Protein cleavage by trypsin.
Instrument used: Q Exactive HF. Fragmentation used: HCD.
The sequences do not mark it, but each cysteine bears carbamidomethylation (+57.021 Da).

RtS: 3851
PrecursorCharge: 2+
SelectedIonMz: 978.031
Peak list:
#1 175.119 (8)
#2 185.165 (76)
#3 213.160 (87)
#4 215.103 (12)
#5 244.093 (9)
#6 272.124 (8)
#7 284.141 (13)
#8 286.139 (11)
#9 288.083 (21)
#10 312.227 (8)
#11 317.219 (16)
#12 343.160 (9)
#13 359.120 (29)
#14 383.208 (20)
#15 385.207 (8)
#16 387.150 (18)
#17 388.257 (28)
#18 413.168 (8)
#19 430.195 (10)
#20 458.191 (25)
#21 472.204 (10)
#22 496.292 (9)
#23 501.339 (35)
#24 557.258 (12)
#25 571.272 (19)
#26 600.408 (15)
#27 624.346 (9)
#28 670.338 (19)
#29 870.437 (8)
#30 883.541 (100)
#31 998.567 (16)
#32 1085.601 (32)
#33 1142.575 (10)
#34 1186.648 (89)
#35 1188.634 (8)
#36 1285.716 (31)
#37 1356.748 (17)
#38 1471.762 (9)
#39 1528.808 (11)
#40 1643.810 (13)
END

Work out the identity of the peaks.
317.219 = y3, 388.257 = y4, 501.339 = y5, 600.408 = y6, 883.541 = y8, 998.567 = y9, 1085.601 = y10, 1186.648 = y11, 1285.716 = y12, 1356.748 = y13, 1528.808 = y15, 213.160 = b2, 312.227 = b3, 670.338 = b7, 185.165 = a2, 215.103 = int VD, 244.093 = int GDA, 272.124 = int VDG, 284.141 = int PW, 286.139 = int DAV, 288.083 = int DGD, 343.160 = int GDAV, 359.120 = int DGDA, 383.208 = int PWV, 387.150 = int VDGD, 496.292 = int PWVL, 624.346 = int PWVLAG

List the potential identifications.
LVVDGDAVTSDPWVLAGIK
Reliability: 0.99

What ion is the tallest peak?
You are looking at y8 at m/z 883.541, which corresponds to the last 8 residues (PWVLAGIK), charge 1+.

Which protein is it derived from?
Large ribosomal subunit protein bL21 (rplU, A0ABY6I552), residues 40 to 58.

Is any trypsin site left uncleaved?
It has none.

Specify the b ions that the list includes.
b2, b3 and b7.